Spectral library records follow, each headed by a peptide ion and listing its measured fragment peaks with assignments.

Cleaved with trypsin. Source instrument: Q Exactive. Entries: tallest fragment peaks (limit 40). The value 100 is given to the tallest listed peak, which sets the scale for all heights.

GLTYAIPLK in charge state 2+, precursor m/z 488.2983
74.0607   10.57 (imm T)
80.5066   3.29
80.5097   2.88
84.0452   4.75
84.0815   6.19 (imm K-17)
86.0971   84.57 (imm L/I)
129.1027   10.53 (y1-18)
130.0867   9.30 (y1-17)
136.0759   9.08 (imm Y)
139.1239   15.27
143.1182   58.59 (a2)
147.1132   26.42 (y1)
171.1133   18.97 (b2)
175.1192   5.44
183.1498   12.35 (IP-28 internal)
199.1809   16.46
199.2471   5.70
199.2596   2.38
211.1444   12.47 (IP internal)
235.1082   3.12 (YA internal)
237.1238   27.17 (TY-28 internal)
247.1094   3.68 (TY-18 internal)
254.1502   5.46 (b3-18)
260.1975   9.12 (y2)
265.1187   12.59 (TY internal)
272.1617   5.51 (b3)
336.1556   16.36 (TYA internal)
339.2402   5.44 (y3-18)
357.2500   100.00 (y3)
389.2194   4.82
435.2722   2.32
470.3351   10.27 (y4)
541.3712   27.17 (y5)
564.3154   6.85
601.3363   8.83 (b6-18)
693.3595   6.23
704.4344   16.86 (y6)
750.3790   52.10
805.4825   10.10 (y7)
863.4644   9.83
Estimated probability: 0.99

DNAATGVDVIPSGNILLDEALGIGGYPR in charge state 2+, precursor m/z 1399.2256
230.0775   1.85 (b2)
301.1151   2.51 (b3)
372.1526   1.46 (b4)
373.1735   2.68 (TGVD internal)
385.9323   2.78
473.2027   1.47 (b5)
549.2787   6.73 (y5)
612.2653   2.09 (b7-17)
629.2939   1.36 (b7)
709.2786   1.52
719.3860   5.45 (y7)
825.3745   2.16 (b9-18)
832.4725   1.09 (y8)
843.3861   2.17 (b9)
879.8846   1.01
903.5011   2.60 (y9)
1032.5509   9.37 (y10)
1147.5739   4.02 (y11)
1261.6615   3.67
1373.7373   3.16 (y13)
1487.8368   1.62
1543.7181   8.84
1824.9381   2.16 (y18-17)
1825.9792   1.63
1841.9781   100.00 (y18)
1843.9740   8.92
1868.7328   1.09
1954.0480   1.45
1955.0641   8.53 (y19)
2169.1377   1.19
2170.1406   6.68
2270.8940   2.89
2403.9395   1.30
2420.1714   2.07
2458.9368   1.70
2760.7085   1.54
Estimated probability: 0.99

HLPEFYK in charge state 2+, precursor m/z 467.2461
102.0549   4.75 (imm E)
107.8823   3.56
110.0718   100.00 (imm H)
120.0810   41.38 (imm F)
129.1023   36.55 (y1-18)
130.0865   23.72 (y1-17)
132.2196   3.53
136.0758   55.71 (imm Y)
138.0664   8.47
147.1128   27.64 (y1)
158.0921   3.48
162.3284   3.26
175.1183   6.43
178.1342   19.84
185.1285   4.46
185.1648   17.86
197.1278   4.40
199.1081   8.32 (PE-28 internal)
201.1233   4.98
206.1290   6.02
215.1394   6.59
223.1554   89.75 (a2)
227.1030   40.04 (PE internal)
251.1507   38.87 (b2)
283.1443   4.28
310.1766   10.74 (y2)
343.5917   5.20
374.1725   35.84 (PEF internal)
429.7518   4.98
457.2431   19.82 (y3)
509.2403   6.02
586.9290   5.57
674.4138   5.80
683.3350   9.38 (y5)
751.0688   5.36
Estimated probability: 0.95